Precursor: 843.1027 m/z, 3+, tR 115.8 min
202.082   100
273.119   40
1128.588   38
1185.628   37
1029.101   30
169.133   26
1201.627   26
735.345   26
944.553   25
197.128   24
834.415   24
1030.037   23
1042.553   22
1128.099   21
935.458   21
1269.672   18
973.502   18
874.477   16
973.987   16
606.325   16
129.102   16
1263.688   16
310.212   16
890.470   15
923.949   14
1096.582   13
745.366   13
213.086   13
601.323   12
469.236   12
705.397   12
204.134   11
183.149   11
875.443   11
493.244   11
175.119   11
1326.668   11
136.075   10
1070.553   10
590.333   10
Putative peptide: SNAPVLVDGKDVMPDVNAVLAAM[Oxidation]GK
ID confidence: 99%
Molecular formula: C108H183N29O36S2
Mass error: +1.6 ppm
Bond coverage: 12 of 24
Protein: Glucose-6-phosphate isomerase (pgi, Q1MM06)
Position in protein: 97-121
Order taken from the database: S1-N2, P4-V5, D8-D11, V12-M13, P14-V16, N17-A18, A21-M23, G24-K25
Labelled peaks: {"y2+": 204.134, "y5+": 493.244, "y6+": 606.325, "y7+": 705.397, "y9+": 890.470, "y12+": 1201.627, "y12++": 601.323, "y18++": 923.949, "y19++": 973.502, "y20++": 1030.037, "y22++": 1128.099, "b2+": 202.082, "b3+": 273.119, "b5+": 469.236, "b11+": 1096.582, "b13+": 1326.668, "y1-H2O+": 129.102, "y21-H2O++": 1070.553, "int. PV-CO": 169.133, "int. PV": 197.128, "int. PD": 213.086, "int. PVL": 310.212}

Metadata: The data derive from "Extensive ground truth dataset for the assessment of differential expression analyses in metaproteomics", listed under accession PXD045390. Cleaved with trypsin. Mass spectrometer Orbitrap Exploris 480, fragmentation HCD.